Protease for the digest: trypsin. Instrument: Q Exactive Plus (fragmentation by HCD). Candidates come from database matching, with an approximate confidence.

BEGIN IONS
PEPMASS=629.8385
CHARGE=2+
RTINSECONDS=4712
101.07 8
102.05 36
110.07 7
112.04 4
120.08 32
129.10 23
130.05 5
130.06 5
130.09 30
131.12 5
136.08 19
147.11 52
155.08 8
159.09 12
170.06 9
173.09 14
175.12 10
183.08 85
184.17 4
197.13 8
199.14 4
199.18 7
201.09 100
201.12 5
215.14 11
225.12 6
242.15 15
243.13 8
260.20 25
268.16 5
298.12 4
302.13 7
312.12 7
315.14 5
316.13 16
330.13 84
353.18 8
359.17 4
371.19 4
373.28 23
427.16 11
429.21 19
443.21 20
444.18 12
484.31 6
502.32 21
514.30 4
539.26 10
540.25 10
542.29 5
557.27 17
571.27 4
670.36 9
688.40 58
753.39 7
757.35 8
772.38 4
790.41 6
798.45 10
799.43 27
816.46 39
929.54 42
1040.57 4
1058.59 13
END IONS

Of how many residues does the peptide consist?
Length: 10 residues.

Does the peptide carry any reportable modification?
Yes. On the peptide: acetylation on the N-terminus.

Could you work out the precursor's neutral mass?
With 1.00728 as the proton mass, (m/z − 1.00728) × 2 = 1257.662 Da.

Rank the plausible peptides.
(+42.01)-SAELQWELIK, near certain

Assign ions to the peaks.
{"101.07": "imm Q", "102.05": "a1", "129.10": "y1-H2O", "130.05": "b1", "130.09": "y1-NH3", "147.11": "y1", "159.09": "imm W", "173.09": "a2", "183.08": "b2-H2O", "201.09": "b2", "215.14": "internal EL-CO", "225.12": "internal EL-H2O", "242.15": "internal LQ", "243.13": "internal EL", "260.20": "y2", "298.12": "internal WE-H2O", "302.13": "a3", "312.12": "b3-H2O", "315.14": "internal QW", "316.13": "internal WE", "330.13": "b3", "353.18": "internal ELQ-H2O", "371.19": "internal ELQ", "373.28": "y3", "429.21": "internal WEL", "443.21": "b4", "484.31": "y4-H2O", "502.32": "y4", "542.29": "internal WELI", "557.27": "internal ELQW", "571.27": "b5", "688.40": "y5", "757.35": "b6", "798.45": "y6-H2O", "799.43": "y6-NH3", "816.46": "y6", "929.54": "y7", "1040.57": "y8-H2O", "1058.59": "y8"}